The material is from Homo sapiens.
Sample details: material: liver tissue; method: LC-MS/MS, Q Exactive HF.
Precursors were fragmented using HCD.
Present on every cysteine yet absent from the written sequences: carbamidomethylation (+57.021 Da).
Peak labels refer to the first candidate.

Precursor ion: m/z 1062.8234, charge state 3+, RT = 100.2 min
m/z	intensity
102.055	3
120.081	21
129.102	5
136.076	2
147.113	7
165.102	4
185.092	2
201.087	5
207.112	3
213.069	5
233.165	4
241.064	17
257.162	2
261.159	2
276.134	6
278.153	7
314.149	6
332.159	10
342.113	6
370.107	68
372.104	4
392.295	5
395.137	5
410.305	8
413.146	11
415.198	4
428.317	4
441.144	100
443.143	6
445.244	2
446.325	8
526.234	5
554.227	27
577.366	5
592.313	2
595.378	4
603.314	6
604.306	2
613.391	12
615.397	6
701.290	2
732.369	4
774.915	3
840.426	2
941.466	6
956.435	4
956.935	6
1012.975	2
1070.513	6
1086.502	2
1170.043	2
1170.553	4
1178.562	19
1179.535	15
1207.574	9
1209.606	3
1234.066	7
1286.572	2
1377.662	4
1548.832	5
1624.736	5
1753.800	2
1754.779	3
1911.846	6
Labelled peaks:
102.055,imm. E
120.081,imm. F
129.102,y1-H2O
147.113,y1
278.153,y2
592.313,y5
840.426,y7
941.466,y8
1070.513,y9
1207.574,y10
1377.662,y12
1624.736,y14
1753.800,y15
Best match: (ac)-PEALFQPCFLGMESCGIHETTFNSIMK (highly likely)
Monoisotopic mass: 3185.4330 Da
Error: +4.8 ppm
Share of listed intensity explained: 15%
Order not fixed by the main ion series: P1-M12, S14-C15, G16-I17, T21-F22, N23-I25